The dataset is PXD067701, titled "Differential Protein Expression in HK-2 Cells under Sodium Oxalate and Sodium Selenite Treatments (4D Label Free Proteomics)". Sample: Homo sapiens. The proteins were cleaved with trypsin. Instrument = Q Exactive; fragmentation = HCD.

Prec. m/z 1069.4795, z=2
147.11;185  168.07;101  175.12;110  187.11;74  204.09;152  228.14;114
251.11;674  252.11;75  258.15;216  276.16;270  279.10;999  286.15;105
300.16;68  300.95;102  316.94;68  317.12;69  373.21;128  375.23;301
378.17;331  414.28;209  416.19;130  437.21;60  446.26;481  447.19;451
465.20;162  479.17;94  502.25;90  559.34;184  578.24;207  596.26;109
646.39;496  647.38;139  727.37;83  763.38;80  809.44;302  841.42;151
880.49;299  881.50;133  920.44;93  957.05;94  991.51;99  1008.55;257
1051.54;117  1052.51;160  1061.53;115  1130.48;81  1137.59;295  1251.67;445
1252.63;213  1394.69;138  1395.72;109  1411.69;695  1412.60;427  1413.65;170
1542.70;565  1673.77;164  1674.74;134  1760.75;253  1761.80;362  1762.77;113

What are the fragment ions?
147.11	y1
276.16	y2
375.23	y3
446.26	y4
559.34	y5
646.39	y6
809.44	y7
880.49	y8
1008.55	y9
1137.59	y10
1411.69	y12
1542.70	y13
1673.77	y14
1760.75	y15
279.10	b2
378.17	b3
465.20	b4
258.15	y2-H2O
991.51	y9-NH3
447.19	b4-H2O
578.24	b5-H2O
251.11	a2
437.21	a4
300.16	internal AVE

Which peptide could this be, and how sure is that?
DYVSMMC[+57.0215]NEQAYSLAVEK
ID confidence: near certain

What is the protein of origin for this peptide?
NADH dehydrogenase [ubiquinone] iron-sulfur protein 2, mitochondrial (NDUFS2, O75306), residues 140 to 157.

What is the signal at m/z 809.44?
That's y7 at m/z 809.44, in other words the last 7 residues (YSLAVEK), charge 1+.

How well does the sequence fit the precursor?
+13.0 ppm, based on a calculated m/z of 1069.4656.

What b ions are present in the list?
b2, b3 and b4.